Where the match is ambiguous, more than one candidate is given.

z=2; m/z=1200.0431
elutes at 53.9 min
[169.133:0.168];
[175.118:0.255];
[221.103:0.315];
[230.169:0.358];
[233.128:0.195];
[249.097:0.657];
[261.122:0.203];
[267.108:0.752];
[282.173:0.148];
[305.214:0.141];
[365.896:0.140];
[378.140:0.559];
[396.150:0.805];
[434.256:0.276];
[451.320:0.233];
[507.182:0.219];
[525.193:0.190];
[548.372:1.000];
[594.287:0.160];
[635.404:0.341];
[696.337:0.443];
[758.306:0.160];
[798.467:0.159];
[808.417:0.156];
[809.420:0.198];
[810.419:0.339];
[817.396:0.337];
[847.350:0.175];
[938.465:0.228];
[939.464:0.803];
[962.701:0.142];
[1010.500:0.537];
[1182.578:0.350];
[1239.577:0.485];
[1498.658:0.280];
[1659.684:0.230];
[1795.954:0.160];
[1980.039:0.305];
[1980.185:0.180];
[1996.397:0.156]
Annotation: 451.320 y1 +K[TMTpro] | 548.372 y2 +P | 635.404 y3 +S | 798.467 y4 +Y | 267.108 b2 +EH | 396.150 b3 +E | 525.193 b4 +E | 249.097 b2-H2O | 378.140 b3-H2O | 507.182 b4-H2O | 305.214 whole tag
Peptide matches:
#1 EHEEPTTSEMAEETYSPK[TMTpro], probability 90%
Mods: a TMTpro tag on K18; Precursor error: -3.8 ppm; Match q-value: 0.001; Protein: Insulin-like growth factor-binding protein 5 (IGFBP5, P24593); Taxon: Homo sapiens; Residues the ladder does not order: E1-H2, P5-T14

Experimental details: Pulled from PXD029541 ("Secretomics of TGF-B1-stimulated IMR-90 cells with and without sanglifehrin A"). The material is from Homo sapiens. The sample: strain: IMR-90; material: lung fibroblast culture supernatant (secretome); method: TMT multiplexed, Orbitrap Fusion Lumos; extract: tryptic peptides. enzyme=trypsin.